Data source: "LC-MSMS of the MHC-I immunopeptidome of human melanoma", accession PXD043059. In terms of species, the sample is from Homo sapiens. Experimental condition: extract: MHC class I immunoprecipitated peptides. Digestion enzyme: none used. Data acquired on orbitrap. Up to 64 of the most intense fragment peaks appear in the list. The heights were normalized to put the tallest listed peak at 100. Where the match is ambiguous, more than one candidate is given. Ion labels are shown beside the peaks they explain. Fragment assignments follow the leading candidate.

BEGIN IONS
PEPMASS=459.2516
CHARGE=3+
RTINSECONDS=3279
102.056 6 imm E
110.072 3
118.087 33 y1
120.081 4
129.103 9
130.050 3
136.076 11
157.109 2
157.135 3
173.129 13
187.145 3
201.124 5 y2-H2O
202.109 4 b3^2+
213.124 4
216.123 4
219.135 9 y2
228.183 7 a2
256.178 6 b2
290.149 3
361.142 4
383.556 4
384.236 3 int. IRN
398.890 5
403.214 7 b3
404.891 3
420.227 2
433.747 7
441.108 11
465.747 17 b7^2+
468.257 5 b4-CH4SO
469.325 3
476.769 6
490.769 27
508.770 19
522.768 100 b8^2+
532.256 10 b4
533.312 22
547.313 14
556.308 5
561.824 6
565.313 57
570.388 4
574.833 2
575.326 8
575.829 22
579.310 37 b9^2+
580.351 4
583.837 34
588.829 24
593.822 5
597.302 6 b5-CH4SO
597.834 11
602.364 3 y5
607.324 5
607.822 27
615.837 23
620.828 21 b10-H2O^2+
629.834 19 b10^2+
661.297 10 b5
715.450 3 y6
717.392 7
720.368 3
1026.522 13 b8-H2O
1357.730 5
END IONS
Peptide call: RVM(+15.99)EEIRNLTV [99%]
PTMs: oxidation on M3
Calculated mass: 1374.7289 Da
Precursor error: +2.9 ppm
Share of listed intensity explained: 42%
Source protein: Nuclear transcription factor Y subunit gamma (NFYC, Q13952)
Observed mass: 1374.733 Da